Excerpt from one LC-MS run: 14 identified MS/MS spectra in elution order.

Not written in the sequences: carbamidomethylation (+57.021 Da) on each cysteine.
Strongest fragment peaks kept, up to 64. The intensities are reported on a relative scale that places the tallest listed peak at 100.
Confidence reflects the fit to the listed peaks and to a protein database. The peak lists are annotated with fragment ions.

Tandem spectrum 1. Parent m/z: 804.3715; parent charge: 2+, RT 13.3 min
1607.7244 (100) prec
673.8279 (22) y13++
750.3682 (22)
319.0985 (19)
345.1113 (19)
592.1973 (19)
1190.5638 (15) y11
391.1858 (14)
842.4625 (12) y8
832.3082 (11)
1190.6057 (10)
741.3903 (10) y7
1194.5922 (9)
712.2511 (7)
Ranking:
1) TCGVCTSTHATASVR [90%]
Mods: only the fixed ones; Precursor mass error: +5.8 ppm; Organism: Flavobacterium johnsoniae; Order not fixed by the main ion series: T1-C2, G3-V4, C5-S7, H9-R15

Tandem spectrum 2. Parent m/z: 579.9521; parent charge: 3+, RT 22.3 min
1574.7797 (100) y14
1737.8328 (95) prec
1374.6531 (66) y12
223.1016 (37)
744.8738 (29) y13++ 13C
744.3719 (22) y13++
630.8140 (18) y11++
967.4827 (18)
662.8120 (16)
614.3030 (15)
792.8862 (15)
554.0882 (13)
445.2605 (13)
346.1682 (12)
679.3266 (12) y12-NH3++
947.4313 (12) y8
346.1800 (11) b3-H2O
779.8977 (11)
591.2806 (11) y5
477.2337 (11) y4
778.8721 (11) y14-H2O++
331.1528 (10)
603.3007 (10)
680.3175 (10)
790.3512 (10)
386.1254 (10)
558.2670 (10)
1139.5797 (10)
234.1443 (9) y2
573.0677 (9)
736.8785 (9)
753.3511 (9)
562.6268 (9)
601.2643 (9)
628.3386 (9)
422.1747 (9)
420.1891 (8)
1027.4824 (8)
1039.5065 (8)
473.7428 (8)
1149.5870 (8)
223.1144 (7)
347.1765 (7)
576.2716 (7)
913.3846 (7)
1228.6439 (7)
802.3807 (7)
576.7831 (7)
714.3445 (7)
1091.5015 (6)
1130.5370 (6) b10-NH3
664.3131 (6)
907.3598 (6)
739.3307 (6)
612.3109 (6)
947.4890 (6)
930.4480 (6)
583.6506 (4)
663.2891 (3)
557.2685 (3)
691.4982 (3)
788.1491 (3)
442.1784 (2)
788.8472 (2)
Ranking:
1) YSLNNAKENINQDSK [99%]
Mods: none; Precursor mass error: +0.9 ppm; Order not fixed by the main ion series: N5-K7, E8-I10, Q12-D13, S14-K15

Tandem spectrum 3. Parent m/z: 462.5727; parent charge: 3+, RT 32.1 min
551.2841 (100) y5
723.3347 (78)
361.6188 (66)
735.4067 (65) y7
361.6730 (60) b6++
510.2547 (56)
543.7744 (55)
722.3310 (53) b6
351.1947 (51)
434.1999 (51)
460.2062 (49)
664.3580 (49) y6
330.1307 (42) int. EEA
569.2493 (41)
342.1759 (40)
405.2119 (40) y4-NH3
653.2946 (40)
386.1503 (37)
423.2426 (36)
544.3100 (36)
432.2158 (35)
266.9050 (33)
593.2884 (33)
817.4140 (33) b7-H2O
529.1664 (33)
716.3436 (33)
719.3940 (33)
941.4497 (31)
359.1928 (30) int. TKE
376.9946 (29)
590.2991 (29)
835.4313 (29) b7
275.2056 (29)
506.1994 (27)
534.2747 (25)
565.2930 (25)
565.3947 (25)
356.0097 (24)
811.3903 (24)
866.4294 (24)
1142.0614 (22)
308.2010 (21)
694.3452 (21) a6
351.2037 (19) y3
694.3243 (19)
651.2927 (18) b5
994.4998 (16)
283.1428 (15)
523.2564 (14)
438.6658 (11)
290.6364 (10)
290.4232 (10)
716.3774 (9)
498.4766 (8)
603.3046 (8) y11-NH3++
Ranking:
1) YTKEEALEAGFK [90%]
Mods: none; Precursor mass error: +6.4 ppm; Organism: Flavobacterium johnsoniae; Order not fixed by the main ion series: Y1-E5, E8-A9, G10-K12

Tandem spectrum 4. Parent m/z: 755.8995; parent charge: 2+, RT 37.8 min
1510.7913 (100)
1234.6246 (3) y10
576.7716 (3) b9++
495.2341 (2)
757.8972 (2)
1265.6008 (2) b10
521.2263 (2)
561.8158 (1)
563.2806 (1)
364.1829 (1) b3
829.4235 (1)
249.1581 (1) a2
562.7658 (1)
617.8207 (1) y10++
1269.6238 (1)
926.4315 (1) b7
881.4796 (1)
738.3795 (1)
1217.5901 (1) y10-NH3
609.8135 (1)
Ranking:
1) YLSEYRNPELVK [90%]
Mods: none; Precursor mass error: +1.1 ppm; Organism: Flavobacterium johnsoniae; Order not fixed by the main ion series: Y1-L2, E4-N7, P8-E9, V11-K12

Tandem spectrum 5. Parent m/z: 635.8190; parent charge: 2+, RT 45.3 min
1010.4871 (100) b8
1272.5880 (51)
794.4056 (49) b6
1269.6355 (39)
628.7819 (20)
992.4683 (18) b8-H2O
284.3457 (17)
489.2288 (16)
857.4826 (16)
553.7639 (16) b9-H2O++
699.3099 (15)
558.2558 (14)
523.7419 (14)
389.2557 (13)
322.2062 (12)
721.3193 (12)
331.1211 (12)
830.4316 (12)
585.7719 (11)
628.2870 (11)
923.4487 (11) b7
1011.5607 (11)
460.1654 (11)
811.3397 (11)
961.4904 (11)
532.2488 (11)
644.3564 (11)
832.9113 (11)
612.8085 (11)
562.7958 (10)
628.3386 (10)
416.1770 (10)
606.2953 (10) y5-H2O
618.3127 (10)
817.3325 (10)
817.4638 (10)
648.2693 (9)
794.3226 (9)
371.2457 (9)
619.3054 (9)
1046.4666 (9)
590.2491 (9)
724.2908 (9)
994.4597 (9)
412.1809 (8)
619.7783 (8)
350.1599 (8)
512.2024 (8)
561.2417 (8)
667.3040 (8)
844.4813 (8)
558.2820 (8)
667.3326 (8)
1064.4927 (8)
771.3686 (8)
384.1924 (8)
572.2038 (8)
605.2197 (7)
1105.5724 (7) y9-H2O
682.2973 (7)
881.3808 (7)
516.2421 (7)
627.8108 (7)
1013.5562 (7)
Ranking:
1) FLEEKFESNK [90%]
Mods: none; Precursor mass error: -0.5 ppm; Organism: Flavobacterium johnsoniae; Order not fixed by the main ion series: F1-F6, N9-K10

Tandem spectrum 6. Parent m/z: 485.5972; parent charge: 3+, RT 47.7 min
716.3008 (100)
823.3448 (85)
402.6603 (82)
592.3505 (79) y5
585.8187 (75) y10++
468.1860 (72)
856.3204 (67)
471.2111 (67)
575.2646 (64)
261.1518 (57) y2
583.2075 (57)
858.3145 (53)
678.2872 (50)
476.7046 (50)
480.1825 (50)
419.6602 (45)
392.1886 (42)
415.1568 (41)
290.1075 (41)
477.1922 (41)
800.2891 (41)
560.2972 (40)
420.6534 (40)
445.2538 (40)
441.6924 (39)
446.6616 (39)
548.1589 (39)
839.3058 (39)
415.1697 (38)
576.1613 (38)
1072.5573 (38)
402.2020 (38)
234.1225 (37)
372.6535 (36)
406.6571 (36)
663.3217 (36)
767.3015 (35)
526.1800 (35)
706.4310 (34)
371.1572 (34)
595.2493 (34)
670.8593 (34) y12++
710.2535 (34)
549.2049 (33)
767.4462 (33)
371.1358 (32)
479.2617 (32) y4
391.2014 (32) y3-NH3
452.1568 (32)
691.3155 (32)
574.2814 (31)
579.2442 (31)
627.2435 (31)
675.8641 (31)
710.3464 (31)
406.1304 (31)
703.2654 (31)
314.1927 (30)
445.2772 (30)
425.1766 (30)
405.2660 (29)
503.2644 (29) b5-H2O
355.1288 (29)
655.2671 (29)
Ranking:
1) NAVVHDNIIAFNK [90%]
Mods: none; Precursor mass error: +1.4 ppm; Organism: Flavobacterium johnsoniae; Order not fixed by the main ion series: A2-V3, V4-I8, A10-F11, N12-K13

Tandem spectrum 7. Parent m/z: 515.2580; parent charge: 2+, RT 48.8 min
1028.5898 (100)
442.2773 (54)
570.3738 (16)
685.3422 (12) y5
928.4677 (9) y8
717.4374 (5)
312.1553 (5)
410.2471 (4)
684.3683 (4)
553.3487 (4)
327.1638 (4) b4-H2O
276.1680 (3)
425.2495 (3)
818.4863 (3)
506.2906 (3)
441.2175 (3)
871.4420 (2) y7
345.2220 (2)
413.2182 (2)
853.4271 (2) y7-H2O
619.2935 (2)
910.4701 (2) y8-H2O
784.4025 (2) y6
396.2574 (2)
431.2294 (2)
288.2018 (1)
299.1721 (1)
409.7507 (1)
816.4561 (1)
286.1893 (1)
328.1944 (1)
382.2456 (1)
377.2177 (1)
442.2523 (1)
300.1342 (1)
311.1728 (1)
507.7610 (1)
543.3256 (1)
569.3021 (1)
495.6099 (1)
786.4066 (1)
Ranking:
1) TGSVMMLYK [90%]
Mods: none; Precursor mass error: -2.0 ppm; Order not fixed by the main ion series: M5-K9

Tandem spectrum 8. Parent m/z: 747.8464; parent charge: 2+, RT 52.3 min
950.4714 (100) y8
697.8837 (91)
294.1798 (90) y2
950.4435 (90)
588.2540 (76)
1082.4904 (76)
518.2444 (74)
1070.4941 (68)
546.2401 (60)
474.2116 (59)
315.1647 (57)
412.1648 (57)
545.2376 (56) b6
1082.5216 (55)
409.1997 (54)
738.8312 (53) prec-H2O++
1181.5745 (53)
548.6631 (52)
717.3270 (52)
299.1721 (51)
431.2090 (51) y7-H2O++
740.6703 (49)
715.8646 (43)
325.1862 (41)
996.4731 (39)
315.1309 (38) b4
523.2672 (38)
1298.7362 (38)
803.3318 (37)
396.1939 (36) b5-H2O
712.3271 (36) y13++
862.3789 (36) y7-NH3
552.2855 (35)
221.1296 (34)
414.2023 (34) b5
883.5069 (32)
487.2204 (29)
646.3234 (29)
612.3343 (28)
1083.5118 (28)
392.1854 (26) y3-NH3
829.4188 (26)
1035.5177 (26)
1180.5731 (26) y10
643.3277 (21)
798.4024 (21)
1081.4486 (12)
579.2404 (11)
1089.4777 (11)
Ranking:
1) AGADVMAENNIDFK [90%]
Mods: none; Precursor mass error: -2.5 ppm; Organism: Flavobacterium johnsoniae; Order not fixed by the main ion series: G2-D4, A7-D12, F13-K14

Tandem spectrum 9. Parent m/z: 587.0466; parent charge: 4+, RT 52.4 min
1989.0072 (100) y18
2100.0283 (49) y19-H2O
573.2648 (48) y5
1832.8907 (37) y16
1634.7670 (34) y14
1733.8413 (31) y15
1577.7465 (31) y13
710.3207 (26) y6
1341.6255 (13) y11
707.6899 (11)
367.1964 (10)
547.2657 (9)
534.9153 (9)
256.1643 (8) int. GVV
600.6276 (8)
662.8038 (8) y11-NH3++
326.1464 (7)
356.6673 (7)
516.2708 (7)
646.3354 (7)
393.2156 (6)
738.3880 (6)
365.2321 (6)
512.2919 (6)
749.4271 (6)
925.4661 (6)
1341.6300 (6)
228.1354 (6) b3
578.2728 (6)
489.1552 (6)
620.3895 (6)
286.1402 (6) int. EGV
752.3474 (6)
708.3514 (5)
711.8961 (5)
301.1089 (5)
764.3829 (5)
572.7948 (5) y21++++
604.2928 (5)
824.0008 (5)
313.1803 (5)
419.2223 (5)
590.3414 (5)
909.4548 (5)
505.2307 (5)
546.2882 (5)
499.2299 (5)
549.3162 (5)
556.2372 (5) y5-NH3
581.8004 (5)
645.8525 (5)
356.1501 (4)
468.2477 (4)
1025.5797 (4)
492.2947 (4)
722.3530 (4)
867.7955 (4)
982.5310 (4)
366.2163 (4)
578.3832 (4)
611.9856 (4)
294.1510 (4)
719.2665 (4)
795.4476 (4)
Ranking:
1) GGLEGVVVGHVLTCEKHPDADR [90%]
Mods: only the fixed ones; Precursor mass error: -0.9 ppm; Organism: Flavobacterium johnsoniae; Order not fixed by the main ion series: G2-L3, G5-V6, H10-V11, L12-K16, P18-R22

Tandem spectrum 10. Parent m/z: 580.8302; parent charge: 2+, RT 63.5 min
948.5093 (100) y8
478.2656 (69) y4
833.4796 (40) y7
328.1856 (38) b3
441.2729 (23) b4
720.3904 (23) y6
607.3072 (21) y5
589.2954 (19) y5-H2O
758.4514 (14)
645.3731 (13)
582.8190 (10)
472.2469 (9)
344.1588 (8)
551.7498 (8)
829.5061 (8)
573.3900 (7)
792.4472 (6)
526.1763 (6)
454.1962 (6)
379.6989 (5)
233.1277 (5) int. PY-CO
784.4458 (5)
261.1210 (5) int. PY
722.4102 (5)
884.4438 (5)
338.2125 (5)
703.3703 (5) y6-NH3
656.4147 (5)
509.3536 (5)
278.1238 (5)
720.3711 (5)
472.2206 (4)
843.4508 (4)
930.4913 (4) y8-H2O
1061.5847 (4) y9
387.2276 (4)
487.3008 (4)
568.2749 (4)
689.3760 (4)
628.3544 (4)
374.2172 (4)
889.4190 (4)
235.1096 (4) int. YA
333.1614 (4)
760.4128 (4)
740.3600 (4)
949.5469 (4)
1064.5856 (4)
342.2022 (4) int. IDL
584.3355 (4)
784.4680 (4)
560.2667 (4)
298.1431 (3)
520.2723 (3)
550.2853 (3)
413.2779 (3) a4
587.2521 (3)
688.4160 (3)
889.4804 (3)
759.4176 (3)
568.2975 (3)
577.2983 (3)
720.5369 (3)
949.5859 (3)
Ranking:
1) VIDLIEPYAK [99%]
Mods: none; Precursor mass error: -2.6 ppm; Organism: Flavobacterium johnsoniae; Order not fixed by the main ion series: P7-K10

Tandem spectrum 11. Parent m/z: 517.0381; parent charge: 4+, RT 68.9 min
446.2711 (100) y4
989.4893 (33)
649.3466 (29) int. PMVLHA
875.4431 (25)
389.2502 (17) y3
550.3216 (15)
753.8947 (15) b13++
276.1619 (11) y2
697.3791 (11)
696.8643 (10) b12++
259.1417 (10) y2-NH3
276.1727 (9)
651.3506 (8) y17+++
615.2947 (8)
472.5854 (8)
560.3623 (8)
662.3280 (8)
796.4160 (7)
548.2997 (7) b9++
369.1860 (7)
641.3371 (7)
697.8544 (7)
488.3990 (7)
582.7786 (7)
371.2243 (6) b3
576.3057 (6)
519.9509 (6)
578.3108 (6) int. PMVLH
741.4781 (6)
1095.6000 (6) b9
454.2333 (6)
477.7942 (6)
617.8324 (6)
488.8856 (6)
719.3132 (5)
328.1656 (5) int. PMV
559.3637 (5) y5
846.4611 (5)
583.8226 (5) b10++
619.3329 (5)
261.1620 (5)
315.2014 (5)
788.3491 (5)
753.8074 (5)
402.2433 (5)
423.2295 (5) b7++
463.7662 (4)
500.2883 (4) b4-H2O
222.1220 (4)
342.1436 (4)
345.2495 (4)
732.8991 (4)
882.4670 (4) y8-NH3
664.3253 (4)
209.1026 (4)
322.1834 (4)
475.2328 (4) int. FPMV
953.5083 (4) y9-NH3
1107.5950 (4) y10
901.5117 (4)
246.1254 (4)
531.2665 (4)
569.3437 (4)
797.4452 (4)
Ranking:
1) IEKFPMVLHAPENIGLTR [99%]
Mods: none; Precursor mass error: +2.1 ppm; Organism: Flavobacterium johnsoniae; Order not fixed by the main ion series: E2-K3, F4-V7, P11-E12, T17-R18

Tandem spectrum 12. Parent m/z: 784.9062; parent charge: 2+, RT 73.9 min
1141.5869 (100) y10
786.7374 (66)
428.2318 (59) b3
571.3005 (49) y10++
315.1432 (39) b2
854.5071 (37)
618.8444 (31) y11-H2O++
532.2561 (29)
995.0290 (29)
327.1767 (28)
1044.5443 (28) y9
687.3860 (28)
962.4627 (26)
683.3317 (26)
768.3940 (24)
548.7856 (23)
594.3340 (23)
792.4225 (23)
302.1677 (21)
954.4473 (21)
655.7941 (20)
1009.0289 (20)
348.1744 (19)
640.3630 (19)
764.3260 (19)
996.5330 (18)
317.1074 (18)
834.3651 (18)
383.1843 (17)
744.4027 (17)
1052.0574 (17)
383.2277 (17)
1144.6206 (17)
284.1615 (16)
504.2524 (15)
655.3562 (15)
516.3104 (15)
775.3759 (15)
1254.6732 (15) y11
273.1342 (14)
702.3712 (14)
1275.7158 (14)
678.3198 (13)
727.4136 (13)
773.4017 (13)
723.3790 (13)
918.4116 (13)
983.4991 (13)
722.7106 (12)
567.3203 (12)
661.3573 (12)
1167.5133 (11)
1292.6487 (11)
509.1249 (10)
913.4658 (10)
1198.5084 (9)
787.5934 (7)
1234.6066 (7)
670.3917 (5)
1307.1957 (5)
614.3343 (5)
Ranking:
1) WQIPSLTINDEPR [90%]
Mods: none; Precursor mass error: -1.0 ppm; Organism: Flavobacterium johnsoniae; Order not fixed by the main ion series: W1-Q2, S5-R13

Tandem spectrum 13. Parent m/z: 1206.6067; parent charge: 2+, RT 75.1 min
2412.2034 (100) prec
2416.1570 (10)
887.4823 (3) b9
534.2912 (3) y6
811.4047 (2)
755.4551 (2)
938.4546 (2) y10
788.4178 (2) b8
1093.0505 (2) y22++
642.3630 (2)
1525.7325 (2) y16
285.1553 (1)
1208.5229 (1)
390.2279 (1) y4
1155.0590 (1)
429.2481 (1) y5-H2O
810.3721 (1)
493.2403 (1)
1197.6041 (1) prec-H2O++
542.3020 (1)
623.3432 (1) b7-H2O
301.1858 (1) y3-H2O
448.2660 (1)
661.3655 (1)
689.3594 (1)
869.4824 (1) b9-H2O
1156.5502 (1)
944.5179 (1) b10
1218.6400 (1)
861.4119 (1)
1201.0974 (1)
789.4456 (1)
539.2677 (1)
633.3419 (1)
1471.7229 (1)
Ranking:
1) VGAVNSIFVGSSNELGAFESGATAK [90%]
Mods: none; Precursor mass error: +0.8 ppm; Order not fixed by the main ion series: V1-A3, V4-F8, S11-L15, G16-E19, S20-G21, A22-K25

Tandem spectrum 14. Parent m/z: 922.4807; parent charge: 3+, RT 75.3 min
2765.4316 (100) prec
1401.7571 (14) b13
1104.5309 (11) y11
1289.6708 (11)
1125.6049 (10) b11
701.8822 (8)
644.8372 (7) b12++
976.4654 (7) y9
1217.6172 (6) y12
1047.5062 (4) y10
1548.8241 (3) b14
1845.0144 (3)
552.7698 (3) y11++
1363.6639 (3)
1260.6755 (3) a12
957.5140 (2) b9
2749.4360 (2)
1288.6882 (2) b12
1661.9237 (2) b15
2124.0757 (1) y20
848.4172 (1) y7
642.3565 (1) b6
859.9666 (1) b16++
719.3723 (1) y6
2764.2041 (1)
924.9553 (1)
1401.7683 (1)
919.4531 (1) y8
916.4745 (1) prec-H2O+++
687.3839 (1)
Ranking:
1) DVAISRPFAPAYIFLGAGAENSNKEK [90%]
Mods: none; Precursor mass error: +0.7 ppm; Organism: Flavobacterium johnsoniae; Order not fixed by the main ion series: D1-R6, P7-A9, P10-A11, N21-K26

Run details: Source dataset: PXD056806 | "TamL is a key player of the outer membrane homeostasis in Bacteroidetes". Sample: Flavobacterium johnsoniae. Sample conditions: medium: CYE medium. Protease: trypsin. Acquisition instrument: timsTOF Pro.